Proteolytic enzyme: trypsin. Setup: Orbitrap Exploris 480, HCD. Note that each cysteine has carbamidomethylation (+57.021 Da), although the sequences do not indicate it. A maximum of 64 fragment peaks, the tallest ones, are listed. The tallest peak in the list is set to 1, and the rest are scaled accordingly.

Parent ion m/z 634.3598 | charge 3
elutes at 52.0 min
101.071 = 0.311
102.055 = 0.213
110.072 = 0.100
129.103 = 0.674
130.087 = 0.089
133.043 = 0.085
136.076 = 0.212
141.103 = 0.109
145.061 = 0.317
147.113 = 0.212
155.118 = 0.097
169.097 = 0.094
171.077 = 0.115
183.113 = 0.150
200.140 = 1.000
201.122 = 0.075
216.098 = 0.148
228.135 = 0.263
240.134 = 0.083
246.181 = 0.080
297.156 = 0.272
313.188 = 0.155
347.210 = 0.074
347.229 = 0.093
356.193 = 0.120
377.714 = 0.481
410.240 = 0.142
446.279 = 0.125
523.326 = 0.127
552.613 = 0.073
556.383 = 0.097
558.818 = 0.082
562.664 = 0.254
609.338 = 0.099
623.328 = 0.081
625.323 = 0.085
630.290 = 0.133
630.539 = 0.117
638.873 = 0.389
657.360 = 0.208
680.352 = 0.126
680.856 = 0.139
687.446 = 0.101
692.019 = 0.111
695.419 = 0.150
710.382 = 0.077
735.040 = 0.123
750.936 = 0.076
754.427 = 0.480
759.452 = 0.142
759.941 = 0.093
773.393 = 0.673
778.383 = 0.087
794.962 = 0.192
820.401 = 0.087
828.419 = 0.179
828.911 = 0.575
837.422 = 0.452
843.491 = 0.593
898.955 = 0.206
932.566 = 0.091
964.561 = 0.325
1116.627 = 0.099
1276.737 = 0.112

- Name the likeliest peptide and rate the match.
  1) SGAPAQLPSKPLPPSQAVR (99%)

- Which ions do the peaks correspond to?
  101.071 -> imm Q, 145.061 -> b(2), 216.098 -> b(3), 240.134 -> int APA, 297.156 -> int PAQ, 313.188 -> int AQL, 377.714 -> y(7)²⁺, 410.240 -> int PAQL, 523.326 -> int PSKPL, 562.664 -> y(16)³⁺, 625.323 -> b(7), 638.873 -> y(12)²⁺, 657.360 -> y(6), 695.419 -> y(13)²⁺, 750.936 -> y(14)-NH3²⁺, 754.427 -> y(7), 759.452 -> y(14)²⁺, 794.962 -> y(15)²⁺, 843.491 -> y(16)²⁺, 964.561 -> y(9), 1276.737 -> y(12)
Another precursor seems to contribute: NLQGENEGEDKGAIVTVK, 3+, precursor 634.33. Ions: 147.113 -> y(1), 228.135 -> b(2), 246.181 -> y(2), 347.229 -> y(3), 356.193 -> b(3), 687.446 -> y(7), 1116.627 -> y(11)